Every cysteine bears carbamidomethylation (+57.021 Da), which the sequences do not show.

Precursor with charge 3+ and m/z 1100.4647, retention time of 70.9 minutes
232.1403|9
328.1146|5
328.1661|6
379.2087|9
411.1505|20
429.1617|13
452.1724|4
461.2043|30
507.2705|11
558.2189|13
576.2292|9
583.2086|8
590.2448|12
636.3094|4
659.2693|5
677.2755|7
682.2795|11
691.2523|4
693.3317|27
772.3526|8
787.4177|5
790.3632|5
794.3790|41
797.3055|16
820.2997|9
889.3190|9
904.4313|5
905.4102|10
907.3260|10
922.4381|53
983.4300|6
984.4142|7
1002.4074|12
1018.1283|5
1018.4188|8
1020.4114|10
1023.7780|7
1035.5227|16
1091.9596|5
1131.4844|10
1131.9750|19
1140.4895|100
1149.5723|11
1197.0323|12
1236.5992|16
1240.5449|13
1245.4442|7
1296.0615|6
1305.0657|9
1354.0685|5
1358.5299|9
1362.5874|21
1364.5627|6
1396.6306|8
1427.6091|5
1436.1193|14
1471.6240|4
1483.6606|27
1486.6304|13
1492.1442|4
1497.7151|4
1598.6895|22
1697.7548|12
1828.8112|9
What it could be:
  DDPTFDESLPGCHMVDSCSNIQTGEQFGR | very strong
PTMs: only the fixed ones | Molecular formula: C135H203N39O52S3 | Precursor mass error: +3.7 ppm | Matched intensity: 88% | Cleavages seen: 25 of 28 | Order taken from the database: G11-C12, G28-R29
Peaks accounted for:
232.1403|9 <y2>
328.1146|5 <b3>
328.1661|6 <n/a>
379.2087|9 <y3>
411.1505|20 <b4-H2O>
429.1617|13 <b4>
452.1724|4 <int PGCH>
461.2043|30 <int DPTF>
507.2705|11 <y4>
558.2189|13 <b5-H2O>
576.2292|9 <b5>
583.2086|8 <int PGCHM>
590.2448|12 <int PTFDE>
636.3094|4 <y5>
659.2693|5 <n/a>
677.2755|7 <int PTFDES>
682.2795|11 <int PGCHMV>
691.2523|4 <b6>
693.3317|27 <y6>
772.3526|8 <n/a>
787.4177|5 <n/a>
790.3632|5 <n/a>
794.3790|41 <y7>
797.3055|16 <n/a>
820.2997|9 <b7>
889.3190|9 <b8-H2O>
904.4313|5 <y8-H2O>
905.4102|10 <y8-NH3>
907.3260|10 <b8>
922.4381|53 <y8>
983.4300|6 <y17++>
984.4142|7 <n/a>
1002.4074|12 <b9-H2O>
1018.1283|5 <n/a>
1018.4188|8 <n/a>
1020.4114|10 <b9>
1023.7780|7 <y27+++>
1035.5227|16 <y9>
1091.9596|5 <y19++>
1131.4844|10 <y20-H2O++>
1131.9750|19 <y20-NH3++>
1140.4895|100 <y20++>
1149.5723|11 <y10>
1197.0323|12 <y21++>
1236.5992|16 <y11>
1240.5449|13 <y22++>
1245.4442|7 <n/a>
1296.0615|6 <y23-H2O++>
1305.0657|9 <y23++>
1354.0685|5 <y24-NH3++>
1358.5299|9 <n/a>
1362.5874|21 <y24++>
1364.5627|6 <n/a>
1396.6306|8 <y12>
1427.6091|5 <y25-NH3++>
1436.1193|14 <y25++>
1471.6240|4 <n/a>
1483.6606|27 <y13>
1486.6304|13 <y26++>
1492.1442|4 <n/a>
1497.7151|4 <n/a>
1598.6895|22 <y14>
1697.7548|12 <y15>
1828.8112|9 <y16>

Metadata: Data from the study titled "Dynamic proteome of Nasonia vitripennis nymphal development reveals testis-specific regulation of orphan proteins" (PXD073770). Derived from Nasonia vitripennis. For digestion, trypsin was used. Mass spectrometer used: Q Exactive HF.